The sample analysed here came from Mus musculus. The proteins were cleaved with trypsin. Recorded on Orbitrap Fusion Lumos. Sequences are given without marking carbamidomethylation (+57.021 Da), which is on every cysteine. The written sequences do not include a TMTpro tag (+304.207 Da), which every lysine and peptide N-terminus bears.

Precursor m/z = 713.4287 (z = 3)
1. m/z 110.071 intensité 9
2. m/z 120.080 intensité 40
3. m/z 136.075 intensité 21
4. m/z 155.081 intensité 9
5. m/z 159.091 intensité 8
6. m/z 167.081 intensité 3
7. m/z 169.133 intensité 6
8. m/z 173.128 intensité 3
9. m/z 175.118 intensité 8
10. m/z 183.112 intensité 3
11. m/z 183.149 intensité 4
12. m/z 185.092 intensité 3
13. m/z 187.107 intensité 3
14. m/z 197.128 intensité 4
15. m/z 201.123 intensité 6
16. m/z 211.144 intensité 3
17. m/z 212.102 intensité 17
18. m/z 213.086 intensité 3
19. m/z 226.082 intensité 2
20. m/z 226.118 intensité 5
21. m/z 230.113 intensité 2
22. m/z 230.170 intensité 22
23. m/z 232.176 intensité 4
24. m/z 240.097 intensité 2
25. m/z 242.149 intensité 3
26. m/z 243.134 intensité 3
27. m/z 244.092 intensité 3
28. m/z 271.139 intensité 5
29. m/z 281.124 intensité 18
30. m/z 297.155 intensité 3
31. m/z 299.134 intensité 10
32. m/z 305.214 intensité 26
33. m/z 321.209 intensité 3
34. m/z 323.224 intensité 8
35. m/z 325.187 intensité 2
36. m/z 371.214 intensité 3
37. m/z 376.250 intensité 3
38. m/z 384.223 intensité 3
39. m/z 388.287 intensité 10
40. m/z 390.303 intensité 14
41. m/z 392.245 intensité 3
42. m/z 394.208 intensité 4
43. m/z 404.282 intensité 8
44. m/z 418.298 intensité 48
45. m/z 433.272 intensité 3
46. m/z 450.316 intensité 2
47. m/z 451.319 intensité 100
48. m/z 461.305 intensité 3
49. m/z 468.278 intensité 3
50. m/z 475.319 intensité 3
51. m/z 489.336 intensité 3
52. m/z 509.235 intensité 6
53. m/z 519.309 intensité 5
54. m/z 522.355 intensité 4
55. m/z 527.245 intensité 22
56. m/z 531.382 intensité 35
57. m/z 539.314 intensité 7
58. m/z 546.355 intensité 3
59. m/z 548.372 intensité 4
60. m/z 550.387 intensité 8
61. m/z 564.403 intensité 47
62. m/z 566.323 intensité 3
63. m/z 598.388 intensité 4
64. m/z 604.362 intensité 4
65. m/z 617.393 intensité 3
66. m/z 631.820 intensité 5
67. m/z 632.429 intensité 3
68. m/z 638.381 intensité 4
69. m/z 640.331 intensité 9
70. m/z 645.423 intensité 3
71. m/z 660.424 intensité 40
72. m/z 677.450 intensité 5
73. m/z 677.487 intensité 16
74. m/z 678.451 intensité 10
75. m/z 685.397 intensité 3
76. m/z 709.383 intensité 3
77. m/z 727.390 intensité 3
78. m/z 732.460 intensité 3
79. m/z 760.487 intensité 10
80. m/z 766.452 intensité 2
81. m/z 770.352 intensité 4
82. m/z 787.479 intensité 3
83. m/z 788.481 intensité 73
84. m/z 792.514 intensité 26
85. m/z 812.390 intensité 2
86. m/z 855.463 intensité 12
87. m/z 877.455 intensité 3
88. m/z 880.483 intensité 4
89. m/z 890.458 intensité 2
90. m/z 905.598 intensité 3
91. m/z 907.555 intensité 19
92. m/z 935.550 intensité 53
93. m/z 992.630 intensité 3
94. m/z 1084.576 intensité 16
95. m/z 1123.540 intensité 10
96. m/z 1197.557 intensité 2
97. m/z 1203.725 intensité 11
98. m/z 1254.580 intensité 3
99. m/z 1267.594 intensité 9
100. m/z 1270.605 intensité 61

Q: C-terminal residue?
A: Lysine, written K.

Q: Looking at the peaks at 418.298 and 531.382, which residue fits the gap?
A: The interval measures 113.084 and matches leucine or isoleucine (L/I), residue mass 113.084.

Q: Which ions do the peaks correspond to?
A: 120.080 is imm(F), 155.081 is int(PG), 173.128 is int(SI-CO), 183.112 is int(SI-H2O), 201.123 is int(SI), 212.102 is int(PGG), 243.134 is int(LE), 299.134 is int(PGGS), 305.214 is tag ion, 390.303 is a(1), 418.298 is b(1), 451.319 is y(1), 527.245 is int(PGGSID), 531.382 is b(2), 564.403 is y(2), 632.429 is a(3), 660.424 is b(3), 677.487 is y(3), 760.487 is a(4), 788.481 is b(4), 792.514 is y(4), 905.598 is y(5), 907.555 is a(5), 935.550 is b(5), 992.630 is y(6), 1203.725 is y(9)

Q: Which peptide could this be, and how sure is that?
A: ILEQFPGGSIDLLK 0.99

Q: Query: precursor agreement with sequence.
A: Calc. m/z 713.4287, error -0.1 ppm.

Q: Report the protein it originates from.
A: Ethylmalonyl-CoA decarboxylase (Echdc1, Q9D9V3), residues 61 to 74.